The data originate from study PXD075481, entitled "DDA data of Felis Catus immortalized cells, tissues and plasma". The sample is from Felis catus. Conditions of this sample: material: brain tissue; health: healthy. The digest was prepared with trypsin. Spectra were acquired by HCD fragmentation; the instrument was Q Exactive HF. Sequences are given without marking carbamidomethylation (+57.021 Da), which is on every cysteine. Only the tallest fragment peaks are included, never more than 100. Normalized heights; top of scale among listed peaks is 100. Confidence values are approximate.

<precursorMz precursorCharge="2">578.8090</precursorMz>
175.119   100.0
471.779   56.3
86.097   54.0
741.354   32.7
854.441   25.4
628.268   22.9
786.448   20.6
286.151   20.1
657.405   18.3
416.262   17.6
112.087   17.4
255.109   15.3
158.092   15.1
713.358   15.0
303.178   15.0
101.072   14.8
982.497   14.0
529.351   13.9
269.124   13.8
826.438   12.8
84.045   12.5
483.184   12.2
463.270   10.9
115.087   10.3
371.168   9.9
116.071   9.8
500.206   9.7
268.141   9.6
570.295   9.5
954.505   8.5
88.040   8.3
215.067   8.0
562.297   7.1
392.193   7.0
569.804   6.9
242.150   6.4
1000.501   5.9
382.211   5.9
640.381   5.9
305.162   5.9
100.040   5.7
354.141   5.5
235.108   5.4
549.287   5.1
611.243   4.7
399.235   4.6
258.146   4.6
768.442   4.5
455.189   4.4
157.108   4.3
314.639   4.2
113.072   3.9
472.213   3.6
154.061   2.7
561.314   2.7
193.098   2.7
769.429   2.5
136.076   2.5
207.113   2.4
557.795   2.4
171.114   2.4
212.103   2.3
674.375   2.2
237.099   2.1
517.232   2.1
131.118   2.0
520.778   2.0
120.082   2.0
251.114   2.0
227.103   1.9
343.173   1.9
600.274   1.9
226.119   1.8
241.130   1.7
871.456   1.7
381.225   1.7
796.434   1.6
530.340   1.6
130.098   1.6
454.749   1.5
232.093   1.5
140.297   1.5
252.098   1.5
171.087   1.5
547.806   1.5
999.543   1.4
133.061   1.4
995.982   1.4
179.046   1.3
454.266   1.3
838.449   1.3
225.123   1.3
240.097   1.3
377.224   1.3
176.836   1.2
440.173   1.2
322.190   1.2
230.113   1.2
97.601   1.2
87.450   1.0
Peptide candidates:
- SQ(deam)HTKASLQR	90%
Chemical formula: C47H81N17O17
Mass error: +3.3 ppm
Backbone bonds with an ion: 5 of 9
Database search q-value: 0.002
Fragment annotation:
175.119: y1
86.097: Imm-L/I
741.354: b7
854.441: b8
786.448: y7-NH3
286.151: y2-NH3
416.262: y3
112.087: Imm-R-NH3
158.092: y1-NH3
713.358: a7
303.178: y2
101.072: Imm-Q
982.497: b9
826.438: a8
84.045: Imm-Q-NH3
570.295: prec-NH3 2+
954.505: a9
569.804: prec-H2O 2+
242.150: int. LQ
354.141: b3
399.235: y3-NH3
455.189: b4
157.108: y1-H2O